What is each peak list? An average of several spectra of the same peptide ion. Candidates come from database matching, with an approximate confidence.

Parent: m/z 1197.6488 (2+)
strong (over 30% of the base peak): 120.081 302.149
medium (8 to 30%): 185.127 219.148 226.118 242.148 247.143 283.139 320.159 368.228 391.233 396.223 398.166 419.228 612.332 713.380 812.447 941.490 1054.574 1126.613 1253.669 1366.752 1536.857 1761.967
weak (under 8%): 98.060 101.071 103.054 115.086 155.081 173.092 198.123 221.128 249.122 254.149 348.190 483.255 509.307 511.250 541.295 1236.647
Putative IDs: {"ATFVVDPQGIIQAIEVTAEGIGR[+10.0083]": "firm"}
Modified residues: a heavy SILAC label on R23
Molecular formula: C100[13C]6H174N24[15N]4O34
Theoretical neutral mass: 2393.2830 Da
Bond coverage: 15 of 22
From protein: Alkyl hydroperoxide reductase C (ahpC, P0AE08)
Location: 121-143
Organism: Escherichia coli
Stretches of unproven order: A1-T2, V5-D6, P7-Q8, G9-I10, Q12-A13, E19-I21
Interpreted peaks: immonium Q = 101.07; immonium F = 120.08; b(2)-H2O = 155.08; b(2) = 173.09; y(1) = 185.13; internal PQ-CO = 198.12; internal FV-CO = 219.15; internal TF-CO = 221.13; internal PQ = 226.12; y(2) = 242.15; internal FV = 247.14; internal TF = 249.12; internal PQG = 283.14; b(3)-H2O = 302.15; b(3) = 320.16; internal TFV = 348.19; a(4) = 391.23; internal PQGI = 396.22; internal DPQG = 398.17; b(4) = 419.23; internal PQGII = 509.31; y(5) = 541.30; y(6) = 612.33; y(7) = 713.38; y(8) = 812.45; y(9) = 941.49; y(10) = 1054.57; y(12)-NH3 = 1236.65; y(12) = 1253.67; y(13) = 1366.75; y(15) = 1536.86; y(17) = 1761.97

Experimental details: Sample from Escherichia coli. Frag. method: HCD.